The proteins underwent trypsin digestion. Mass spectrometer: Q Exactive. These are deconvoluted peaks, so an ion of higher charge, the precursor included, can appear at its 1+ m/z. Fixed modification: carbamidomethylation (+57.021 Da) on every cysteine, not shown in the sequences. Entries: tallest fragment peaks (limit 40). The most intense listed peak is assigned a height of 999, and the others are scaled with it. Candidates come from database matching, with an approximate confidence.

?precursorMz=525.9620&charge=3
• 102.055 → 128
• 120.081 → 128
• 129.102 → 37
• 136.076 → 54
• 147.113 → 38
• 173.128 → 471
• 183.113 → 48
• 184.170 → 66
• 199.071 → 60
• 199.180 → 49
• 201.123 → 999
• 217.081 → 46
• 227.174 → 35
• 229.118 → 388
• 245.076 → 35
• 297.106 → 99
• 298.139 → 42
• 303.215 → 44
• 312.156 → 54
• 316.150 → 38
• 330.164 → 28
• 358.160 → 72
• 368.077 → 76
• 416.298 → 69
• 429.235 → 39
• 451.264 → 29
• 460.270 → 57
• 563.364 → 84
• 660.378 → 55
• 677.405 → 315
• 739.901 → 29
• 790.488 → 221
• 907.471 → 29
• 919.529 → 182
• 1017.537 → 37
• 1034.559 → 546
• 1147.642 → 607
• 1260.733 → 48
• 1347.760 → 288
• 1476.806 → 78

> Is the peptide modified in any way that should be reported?
Modifications to report: none.

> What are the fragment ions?
a2+ 201.123; y9+ 1147.642; y8+ 1034.559; b2+ 229.118; y5+ 677.405; y11+ 1347.760; y6+ 790.488; y7+ 919.529; Imm-F 120.081; Imm-E 102.055; y4+ 563.364; y12+ 1476.806; internal LDE 358.160; y3+ 416.298; internal ES-H2O 199.071; y7++ 460.270; y5-NH3+ 660.378; internal ESL-H2O 312.156; internal LL-CO 199.180; y10+ 1260.733; internal ES 217.081; y2+ 303.215; b3-H2O+ 298.139; b4+ 429.235; y1+ 147.113; b3+ 316.150; y8-NH3+ 1017.537; y1-H2O+ 129.102; internal LL 227.174; internal DE 245.076; y7-H2O++ 451.264; internal ESL 330.164

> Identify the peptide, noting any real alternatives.
VESLLDEINFLRK
ID confidence: 99%

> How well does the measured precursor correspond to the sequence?
Taking 525.9629 as the calculated m/z, the error equals -1.7 ppm.